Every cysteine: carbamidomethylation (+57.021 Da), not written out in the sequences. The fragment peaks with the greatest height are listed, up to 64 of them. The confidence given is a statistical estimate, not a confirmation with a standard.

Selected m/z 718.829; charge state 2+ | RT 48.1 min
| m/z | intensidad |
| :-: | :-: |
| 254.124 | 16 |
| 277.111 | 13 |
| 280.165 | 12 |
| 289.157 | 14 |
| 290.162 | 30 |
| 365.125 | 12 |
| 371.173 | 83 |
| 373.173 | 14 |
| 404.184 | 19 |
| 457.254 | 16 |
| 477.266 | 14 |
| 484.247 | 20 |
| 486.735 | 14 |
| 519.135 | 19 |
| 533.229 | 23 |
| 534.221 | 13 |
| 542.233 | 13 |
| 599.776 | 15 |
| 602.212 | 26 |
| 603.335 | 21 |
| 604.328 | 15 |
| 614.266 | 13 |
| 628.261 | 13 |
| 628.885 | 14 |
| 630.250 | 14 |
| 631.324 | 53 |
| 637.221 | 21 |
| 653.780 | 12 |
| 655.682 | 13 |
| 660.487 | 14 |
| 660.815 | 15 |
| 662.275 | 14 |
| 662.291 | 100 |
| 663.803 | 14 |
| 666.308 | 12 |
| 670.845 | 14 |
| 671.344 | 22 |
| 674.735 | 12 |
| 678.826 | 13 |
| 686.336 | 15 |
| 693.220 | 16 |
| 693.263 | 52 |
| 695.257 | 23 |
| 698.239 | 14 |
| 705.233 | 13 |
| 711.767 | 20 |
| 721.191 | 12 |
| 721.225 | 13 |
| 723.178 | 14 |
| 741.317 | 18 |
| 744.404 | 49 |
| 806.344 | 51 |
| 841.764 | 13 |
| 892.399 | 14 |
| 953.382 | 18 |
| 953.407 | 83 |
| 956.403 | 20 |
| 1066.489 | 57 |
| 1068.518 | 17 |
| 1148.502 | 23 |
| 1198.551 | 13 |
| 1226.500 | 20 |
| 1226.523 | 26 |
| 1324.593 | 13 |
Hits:
- LPCIFICEN[Deamidated]NR	0.80
- LPCIFICENN[Deamidated]R	0.15
The peaks do not settle the modification site.
Measured neutral mass: 1435.643 Da
Fragment assignments, assuming the first:
m/z 289.157: y2
m/z 371.173: b3
m/z 404.184: y3
m/z 484.247: b4
m/z 533.229: y4
m/z 631.324: b5
m/z 653.780: y10-NH3++
m/z 662.291: y10++
m/z 693.263: y5
m/z 744.404: b6
m/z 806.344: y6
m/z 953.407: y7
m/z 1066.489: y8
m/z 1148.502: b9
m/z 1226.523: y9

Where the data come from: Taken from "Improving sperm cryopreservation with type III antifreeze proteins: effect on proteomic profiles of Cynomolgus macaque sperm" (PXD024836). Washed sperm were sonicated in lysis buffer, and protein was quantified by BCA and digested with trypsin. Peptides were separated on a 25 cm C18 column with a nanoElute UHPLC and analysed label-free on a timsTOF Pro in PASEF mode. Digest: trypsin. Recorded on timsTOF Pro.